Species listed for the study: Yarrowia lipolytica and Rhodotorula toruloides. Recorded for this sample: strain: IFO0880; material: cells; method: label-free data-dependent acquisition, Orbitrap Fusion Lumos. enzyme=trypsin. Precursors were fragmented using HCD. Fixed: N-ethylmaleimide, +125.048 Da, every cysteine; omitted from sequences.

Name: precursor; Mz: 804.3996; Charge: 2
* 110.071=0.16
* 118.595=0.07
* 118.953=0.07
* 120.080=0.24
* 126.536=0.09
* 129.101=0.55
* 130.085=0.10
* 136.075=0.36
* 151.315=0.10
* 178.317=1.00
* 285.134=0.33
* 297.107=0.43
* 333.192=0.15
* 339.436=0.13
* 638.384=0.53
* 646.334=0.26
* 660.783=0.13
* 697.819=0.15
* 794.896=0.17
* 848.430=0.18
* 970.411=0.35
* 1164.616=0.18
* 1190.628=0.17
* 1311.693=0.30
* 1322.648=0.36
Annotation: 297.107 (y2+), 970.411 (y8+), 638.384 (b6+), 1164.616 (b11+), 1311.693 (b12+), 120.080 (immonium F), 136.075 (immonium Y)
Peptide: GLKPEIPSLDNFYD
Chance of being right: 60%
Alternative assignments: other - 40%